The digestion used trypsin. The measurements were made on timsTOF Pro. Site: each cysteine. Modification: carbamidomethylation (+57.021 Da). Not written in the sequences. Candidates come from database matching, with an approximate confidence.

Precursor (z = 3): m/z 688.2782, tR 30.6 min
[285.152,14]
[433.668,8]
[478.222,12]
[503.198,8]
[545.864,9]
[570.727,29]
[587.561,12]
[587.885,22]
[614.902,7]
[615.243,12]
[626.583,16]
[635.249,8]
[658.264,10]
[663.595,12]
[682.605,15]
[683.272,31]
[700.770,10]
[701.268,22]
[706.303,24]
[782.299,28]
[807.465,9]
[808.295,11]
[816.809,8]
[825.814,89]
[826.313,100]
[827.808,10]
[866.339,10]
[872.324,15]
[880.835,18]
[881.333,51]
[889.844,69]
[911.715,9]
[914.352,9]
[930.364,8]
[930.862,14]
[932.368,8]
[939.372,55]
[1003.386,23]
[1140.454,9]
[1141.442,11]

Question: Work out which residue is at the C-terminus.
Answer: The residue is arginine (R).

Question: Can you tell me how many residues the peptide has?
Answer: 17 amino acid residues.

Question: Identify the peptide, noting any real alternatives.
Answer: GQVQSYMEHHCNNSTDR (confidence 0.99)

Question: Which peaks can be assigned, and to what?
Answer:
* 478.222 = y4
* 706.303 = y6
* 866.339 = y7
* 433.668 = y7++
* 1003.386 = y8
* 1140.454 = y9
* 570.727 = y9++
* 635.249 = y10++
* 700.770 = y11++
* 782.299 = y12++
* 825.814 = y13++
* 889.844 = y14++
* 939.372 = y15++
* 626.583 = y15+++
* 285.152 = b3
* 816.809 = y13-H2O++
* 880.835 = y14-H2O++
* 881.333 = y14-NH3++
* 930.364 = y15-H2O++
* 930.862 = y15-NH3++
* 827.808 = b14-H2O++
* 682.605 = parent-NH3+++
* 826.313 = y13++ isotope